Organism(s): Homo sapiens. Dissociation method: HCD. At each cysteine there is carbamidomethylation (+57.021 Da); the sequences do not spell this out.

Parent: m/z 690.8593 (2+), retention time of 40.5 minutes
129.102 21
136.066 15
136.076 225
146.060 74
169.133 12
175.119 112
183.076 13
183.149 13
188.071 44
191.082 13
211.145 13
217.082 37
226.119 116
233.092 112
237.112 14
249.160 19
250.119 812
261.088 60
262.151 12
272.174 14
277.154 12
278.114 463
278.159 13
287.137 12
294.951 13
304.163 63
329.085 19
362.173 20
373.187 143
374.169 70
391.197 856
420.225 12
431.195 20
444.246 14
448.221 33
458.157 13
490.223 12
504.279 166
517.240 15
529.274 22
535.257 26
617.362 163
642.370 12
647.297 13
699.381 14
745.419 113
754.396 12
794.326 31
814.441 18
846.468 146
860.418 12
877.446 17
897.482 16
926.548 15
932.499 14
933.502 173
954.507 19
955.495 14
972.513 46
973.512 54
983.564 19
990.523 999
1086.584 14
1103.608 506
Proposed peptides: {"NYLGSTQLLSER": 0.99}
Molecular formula: C59H97N17O21; Mass error: -0.3 ppm; Cleavages seen: 10 of 11; Protein: Amyloid-beta A4 precursor protein-binding family A member 2 (APBA2, Q99767); Position in protein: 375-386; Species: Homo sapiens; Observed mass: 1379.704 Da; Residues whose order the peaks leave open: N1-Y2
Peaks accounted for:
* 136.076 = Y immonium
* 175.119 = y1
* 217.082 = internal-SE
* 249.160 = internal-YL-CO
* 250.119 = a2
* 261.088 = b2-NH3
* 277.154 = internal-YL
* 278.114 = b2
* 287.137 = y2-NH3
* 304.163 = y2
* 373.187 = b3-H2O
* 374.169 = b3-NH3
* 391.197 = b3
* 420.225 = a4
* 431.195 = b4-NH3
* 448.221 = b4
* 504.279 = y4
* 517.240 = b5-H2O
* 535.257 = b5
* 617.362 = y5
* 745.419 = y6
* 846.468 = y7
* 860.418 = b8-NH3
* 877.446 = b8
* 933.502 = y8
* 972.513 = b9-H2O
* 973.512 = b9-H2O 13C
* 990.523 = b9
* 1086.584 = y10-NH3
* 1103.608 = y10